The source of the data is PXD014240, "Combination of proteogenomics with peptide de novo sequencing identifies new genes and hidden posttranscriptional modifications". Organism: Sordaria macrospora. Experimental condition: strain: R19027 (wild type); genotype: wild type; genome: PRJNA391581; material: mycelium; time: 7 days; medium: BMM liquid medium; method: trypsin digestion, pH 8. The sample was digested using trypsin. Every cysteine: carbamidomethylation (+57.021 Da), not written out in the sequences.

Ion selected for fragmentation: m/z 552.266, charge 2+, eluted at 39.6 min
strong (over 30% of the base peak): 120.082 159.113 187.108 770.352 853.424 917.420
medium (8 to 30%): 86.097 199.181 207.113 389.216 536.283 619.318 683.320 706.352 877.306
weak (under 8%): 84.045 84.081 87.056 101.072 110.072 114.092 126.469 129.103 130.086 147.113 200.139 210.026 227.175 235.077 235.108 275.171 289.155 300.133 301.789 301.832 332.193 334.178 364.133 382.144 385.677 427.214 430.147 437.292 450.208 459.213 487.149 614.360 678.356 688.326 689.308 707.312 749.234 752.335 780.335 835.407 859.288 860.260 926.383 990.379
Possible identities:
1. SVFSM[Oxidation]FGGGAK (prob. 99%)
Mods: oxidation on M5 | Cleavages seen: 8 of 10 | Source protein: RanBD1 domain-containing protein (SMACR_01879, A0A8S8ZYP0) | Species: Sordaria macrospora | Observed mass: 1102.517 Da | Termini: one end was not made by the enzyme
Identified fragments: 84.081 [immonium K-NH3], 120.082 [immonium F], 129.103 [y1-H2O], 130.086 [y1-NH3], 147.113 [y1], 159.113 [a2], 187.108 [b2], 200.139 [y2-H2O], 207.113 [int. FS-CO], 235.077 [int. SM[Oxidation]], 235.108 [int. FS], 275.171 [y3], 332.193 [y4], 334.178 [b3], 364.133 [int. FSM[Oxidation]-H2O], 382.144 [int. FSM[Oxidation]], 385.677 [y8²⁺], 389.216 [y5], 427.214 [y9-CH4SO²⁺], 450.208 [y9-H2O²⁺], 459.213 [y9²⁺], 536.283 [y6], 619.318 [y7-CH4SO], 683.320 [y7], 706.352 [y8-CH4SO], 752.335 [y8-H2O], 770.352 [y8], 853.424 [y9-CH4SO], 917.420 [y9]